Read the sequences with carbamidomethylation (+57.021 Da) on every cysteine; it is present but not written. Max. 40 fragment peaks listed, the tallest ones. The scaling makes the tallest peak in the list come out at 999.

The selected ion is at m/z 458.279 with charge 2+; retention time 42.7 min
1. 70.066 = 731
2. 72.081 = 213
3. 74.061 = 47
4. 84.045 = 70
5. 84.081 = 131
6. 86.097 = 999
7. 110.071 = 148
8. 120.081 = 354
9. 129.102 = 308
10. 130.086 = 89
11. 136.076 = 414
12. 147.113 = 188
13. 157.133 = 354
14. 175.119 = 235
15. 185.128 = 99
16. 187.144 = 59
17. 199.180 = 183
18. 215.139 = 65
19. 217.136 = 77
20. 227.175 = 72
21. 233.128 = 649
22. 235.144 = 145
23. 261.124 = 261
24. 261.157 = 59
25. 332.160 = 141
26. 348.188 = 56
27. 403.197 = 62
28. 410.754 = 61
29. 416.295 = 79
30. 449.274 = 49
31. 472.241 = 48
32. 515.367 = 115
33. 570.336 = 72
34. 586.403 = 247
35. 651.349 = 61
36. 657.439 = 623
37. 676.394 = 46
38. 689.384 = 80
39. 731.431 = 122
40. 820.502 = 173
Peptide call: ILEIVSNK [98%]
Mods: none; Bond coverage: 4 of 7; Precursor neutral mass: 914.543 Da
Assignments: 147.113 -> y1; 261.157 -> y2; 348.188 -> y3; 689.384 -> y6; 227.175 -> b2; 129.102 -> y1-H2O; 130.086 -> y1-NH3; 199.180 -> a2; 449.274 -> p-H2O++; 72.081 -> immonium V; 84.045 -> immonium E-H2O; 84.081 -> immonium K-NH3; 86.097 -> immonium L/I

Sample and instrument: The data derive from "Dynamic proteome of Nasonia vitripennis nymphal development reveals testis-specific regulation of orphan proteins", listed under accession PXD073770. Species sampled: Nasonia vitripennis. Proteolysis was carried out with trypsin. Data were collected on Q Exactive HF.